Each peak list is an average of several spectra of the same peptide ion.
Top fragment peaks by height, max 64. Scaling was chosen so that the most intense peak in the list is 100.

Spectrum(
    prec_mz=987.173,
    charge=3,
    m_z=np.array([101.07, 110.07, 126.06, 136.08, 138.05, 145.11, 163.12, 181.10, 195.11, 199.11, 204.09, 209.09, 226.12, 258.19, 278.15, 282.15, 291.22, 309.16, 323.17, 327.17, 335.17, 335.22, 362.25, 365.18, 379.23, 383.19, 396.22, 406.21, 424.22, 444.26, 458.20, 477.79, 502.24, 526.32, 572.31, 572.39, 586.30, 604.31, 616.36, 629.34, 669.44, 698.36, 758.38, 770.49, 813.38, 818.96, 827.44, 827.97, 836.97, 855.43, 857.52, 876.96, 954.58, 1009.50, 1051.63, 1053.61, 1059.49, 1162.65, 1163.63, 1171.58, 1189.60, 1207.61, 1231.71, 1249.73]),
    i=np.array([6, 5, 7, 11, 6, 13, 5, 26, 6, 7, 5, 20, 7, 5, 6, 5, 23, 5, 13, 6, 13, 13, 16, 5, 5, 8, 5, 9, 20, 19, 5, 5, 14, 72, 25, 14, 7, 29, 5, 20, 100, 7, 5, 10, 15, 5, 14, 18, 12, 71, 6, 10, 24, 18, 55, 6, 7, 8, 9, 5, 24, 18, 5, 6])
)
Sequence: [+144.1021]-LGEQGPEPGPTPPQT[+79.9663]PTPPSTPPLAK[+144.1021]
Reliability: fair
Not ruled out: [+144.1021]-LGEQGPEPGPTPPQTPT[+79.9663]PPSTPPLAK[+144.1021] - speculative
Source protein: Rho GTPase-activating protein 17 (Arhgap17, Q3UIA2)
Ions assigned (best match):
imm. Q	101.07
tag ion	145.11
int. PT-18	181.10
int. PP	195.11
int. PT	199.11
int. PQ	226.12
b1	258.19
int. PPS	282.15
y1	291.22
int. PPQ	323.17
y5^2	335.22
y2	362.25
int. PPLA	379.23
int. TPPS	383.19
int. TPPQ	424.22
b3	444.26
y8^2	477.79
y9^2	526.32
b4	572.31
y4	572.39
y11-18^2	616.36
b5	629.34
y5	669.44
y6	770.49
a7	827.44
y15-98^2	827.97
b7	855.43
y7	857.52
y15^2	876.96
y8	954.58
b9	1009.50
y9	1051.63
b11-18	1189.60
b11	1207.61
y11-18	1231.71
y11	1249.73

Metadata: Sample origin: Mus musculus. The experiment used HCD for fragmentation.